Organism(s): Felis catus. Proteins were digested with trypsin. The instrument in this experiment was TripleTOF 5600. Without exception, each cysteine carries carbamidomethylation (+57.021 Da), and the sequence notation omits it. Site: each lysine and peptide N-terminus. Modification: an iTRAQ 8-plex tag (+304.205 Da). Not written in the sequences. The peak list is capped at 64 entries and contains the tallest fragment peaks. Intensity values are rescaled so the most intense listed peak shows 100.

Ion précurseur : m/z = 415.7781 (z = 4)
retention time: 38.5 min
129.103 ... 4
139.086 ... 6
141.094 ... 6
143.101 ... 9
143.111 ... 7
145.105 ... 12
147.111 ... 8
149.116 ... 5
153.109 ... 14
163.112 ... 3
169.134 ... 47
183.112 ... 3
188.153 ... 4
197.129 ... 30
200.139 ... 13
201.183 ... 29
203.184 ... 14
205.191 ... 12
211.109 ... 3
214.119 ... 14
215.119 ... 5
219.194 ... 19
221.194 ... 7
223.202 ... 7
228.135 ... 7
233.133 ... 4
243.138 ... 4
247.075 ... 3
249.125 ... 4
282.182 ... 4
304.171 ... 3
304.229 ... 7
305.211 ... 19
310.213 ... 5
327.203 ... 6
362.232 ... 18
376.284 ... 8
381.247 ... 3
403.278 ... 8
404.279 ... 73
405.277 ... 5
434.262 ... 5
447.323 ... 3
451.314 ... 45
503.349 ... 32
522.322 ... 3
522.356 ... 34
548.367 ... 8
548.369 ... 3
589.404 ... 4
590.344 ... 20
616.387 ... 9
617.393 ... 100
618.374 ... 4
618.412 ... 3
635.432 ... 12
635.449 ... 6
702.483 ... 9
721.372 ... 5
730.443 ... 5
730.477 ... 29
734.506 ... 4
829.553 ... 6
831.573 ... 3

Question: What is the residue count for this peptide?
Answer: Peptide length = 10 residues.

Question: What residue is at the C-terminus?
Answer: K, that is, lysine.

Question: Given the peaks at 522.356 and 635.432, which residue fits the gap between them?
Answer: Between the peaks lies a gap of 113.076, matching leucine or isoleucine (L/I), for which the residue mass is 113.084.

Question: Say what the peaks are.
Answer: y1 451.314, y2 522.356, y3 635.432, y4 734.506, y5 831.573, b1 404.279, b2 503.349, b3 617.393, b4 730.477, b5 829.553, y3-NH3 618.412, a1 376.284, a3 589.404, a4 702.483, int(VP-CO) 169.134, int(VP) 197.129, int(NI-CO) 200.139, int(VN) 214.119, int(NI) 228.135, int(IVP) 310.213, int(VNI) 327.203, int(PVIA) 381.247, intact tag 305.211

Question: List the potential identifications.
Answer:
- VVNIVPVIAK 99%